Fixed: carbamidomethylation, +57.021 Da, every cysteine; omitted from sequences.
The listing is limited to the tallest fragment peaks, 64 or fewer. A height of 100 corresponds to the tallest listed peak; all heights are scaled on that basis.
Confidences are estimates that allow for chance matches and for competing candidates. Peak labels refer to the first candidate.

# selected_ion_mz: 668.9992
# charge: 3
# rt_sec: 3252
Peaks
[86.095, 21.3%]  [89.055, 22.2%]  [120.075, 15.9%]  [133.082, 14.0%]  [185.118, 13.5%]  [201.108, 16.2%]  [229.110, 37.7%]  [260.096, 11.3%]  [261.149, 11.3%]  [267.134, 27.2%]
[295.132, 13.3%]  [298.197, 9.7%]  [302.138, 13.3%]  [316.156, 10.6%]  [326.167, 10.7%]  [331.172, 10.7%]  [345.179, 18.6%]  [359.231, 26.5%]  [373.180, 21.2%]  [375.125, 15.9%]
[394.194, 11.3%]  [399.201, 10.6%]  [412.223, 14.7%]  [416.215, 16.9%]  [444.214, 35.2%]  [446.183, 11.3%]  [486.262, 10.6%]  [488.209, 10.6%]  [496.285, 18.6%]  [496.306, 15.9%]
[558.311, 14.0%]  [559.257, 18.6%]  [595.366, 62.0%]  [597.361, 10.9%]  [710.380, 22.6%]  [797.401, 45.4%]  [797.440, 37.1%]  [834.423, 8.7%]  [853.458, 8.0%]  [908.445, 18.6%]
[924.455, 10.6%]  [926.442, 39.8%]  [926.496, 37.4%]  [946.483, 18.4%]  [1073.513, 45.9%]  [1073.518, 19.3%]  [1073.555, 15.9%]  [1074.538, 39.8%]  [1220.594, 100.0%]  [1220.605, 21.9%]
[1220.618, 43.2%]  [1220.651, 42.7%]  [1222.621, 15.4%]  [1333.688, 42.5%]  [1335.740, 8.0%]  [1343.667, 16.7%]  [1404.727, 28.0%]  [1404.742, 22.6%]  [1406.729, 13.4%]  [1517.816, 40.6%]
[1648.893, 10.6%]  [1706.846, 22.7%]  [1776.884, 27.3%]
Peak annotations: {"y4": 496.306, "y5 +V": 595.366, "y6 +D": 710.380, "y7 +S": 797.440, "y9 +FE": 1073.555, "y10 +F": 1220.605, "y11 +I": 1333.688, "y12 +A": 1404.727, "y13 +L": 1517.816, "y16 +AGM": 1776.884, "y17++ +D": 946.483, "b5": 488.209, "y8-H2O": 908.445, "imm. L/I": 86.095}
Shortlist:
1. LDAGMLAIFFESDVHALR: very strong
Chemical formula: C91H141N23O26S
Mass error: -19.0 ppm
Explained intensity: 27%
Backbone bonds with an ion: 11 of 17
From protein: DUF386 family protein (EC574_01110, A0A438ZPV3)

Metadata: The sample: organism: Helicobacter pylori. Protease: trypsin.